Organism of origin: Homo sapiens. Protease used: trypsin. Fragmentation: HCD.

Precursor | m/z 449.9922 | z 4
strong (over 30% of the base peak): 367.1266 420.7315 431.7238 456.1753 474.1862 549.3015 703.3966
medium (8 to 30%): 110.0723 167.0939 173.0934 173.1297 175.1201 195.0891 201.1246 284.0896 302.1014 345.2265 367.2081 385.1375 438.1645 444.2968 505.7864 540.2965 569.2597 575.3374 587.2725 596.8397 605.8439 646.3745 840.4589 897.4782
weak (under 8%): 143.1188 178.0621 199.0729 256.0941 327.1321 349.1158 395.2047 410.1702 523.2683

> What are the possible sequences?
EGDTAILSLGHGAMVAVR
Certainty: almost certain

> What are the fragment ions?
* 175.12 = y1
* 345.23 = y3
* 444.30 = y4
* 575.34 = y5
* 646.37 = y6
* 703.40 = y7
* 840.46 = y8
* 420.73 = y8^2
* 897.48 = y9
* 505.79 = y10^2
* 549.30 = y11^2
* 605.84 = y12^2
* 302.10 = b3
* 474.19 = b5
* 587.27 = b6
* 540.30 = y11-H2O^2
* 596.84 = y12-H2O^2
* 284.09 = b3-H2O
* 385.14 = b4-H2O
* 456.18 = b5-H2O
* 569.26 = b6-H2O
* 167.09 = int. GH-CO
* 173.09 = int. TA
* 173.13 = int. LS-CO
* 195.09 = int. GH
* 201.12 = int. LS
* 395.20 = int. SLGH
* 110.07 = imm(H)

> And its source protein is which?
tRNA (adenine(58)-N(1))-methyltransferase catalytic subunit TRMT61A (TRMT61A, Q96FX7), residues 12 to 29.

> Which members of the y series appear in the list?
y1, y3, y4, y5, y6, y7, y8, y9, y10, y11 and y12.

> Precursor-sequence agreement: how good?
Compared with the calculated m/z (449.9885), the error amounts to +8.1 ppm.

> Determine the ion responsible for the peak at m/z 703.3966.
m/z 703.3966 is due to y7, that is, the last 7 residues (GAMVAVR), charge 1+.